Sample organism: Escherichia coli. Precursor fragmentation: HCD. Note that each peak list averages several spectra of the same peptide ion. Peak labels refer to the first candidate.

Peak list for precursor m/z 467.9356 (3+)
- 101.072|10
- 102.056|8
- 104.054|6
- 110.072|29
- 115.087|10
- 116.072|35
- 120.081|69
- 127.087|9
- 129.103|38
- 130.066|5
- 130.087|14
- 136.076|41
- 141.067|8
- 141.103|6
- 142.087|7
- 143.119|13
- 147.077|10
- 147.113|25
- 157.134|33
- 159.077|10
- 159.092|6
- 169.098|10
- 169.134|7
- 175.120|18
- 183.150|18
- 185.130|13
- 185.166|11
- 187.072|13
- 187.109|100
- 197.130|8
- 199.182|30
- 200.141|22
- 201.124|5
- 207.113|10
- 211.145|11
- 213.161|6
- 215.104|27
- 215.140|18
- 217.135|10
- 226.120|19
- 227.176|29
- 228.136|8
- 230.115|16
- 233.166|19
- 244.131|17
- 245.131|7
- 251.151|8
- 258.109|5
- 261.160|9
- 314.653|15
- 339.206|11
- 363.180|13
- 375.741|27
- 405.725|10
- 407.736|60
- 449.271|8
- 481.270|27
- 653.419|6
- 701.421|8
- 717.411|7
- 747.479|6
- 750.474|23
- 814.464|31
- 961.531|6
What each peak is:
104.054 imm M
120.081 imm F
129.103 y1-H2O
130.087 y1-NH3
147.113 y1
187.109 a2
215.104 b2
375.741 y7-CH4SO++
407.736 y7++
449.271 y8-CH4SO++
481.270 y8++
653.419 y6-CH4SO
717.411 y6
750.474 y7-CH4SO
814.464 y7
961.531 y8
Putative peptide: DVILFPAM[Oxidation]RPVK
How sure: 90%
Modifications: oxidation on M8
Monoisotopic mass: 1400.7850 Da
Share of listed intensity explained: 42%
Backbone bonds with an ion: 5 of 11
Taxon: Escherichia coli
Order taken from the database: D1-V2, A7-V11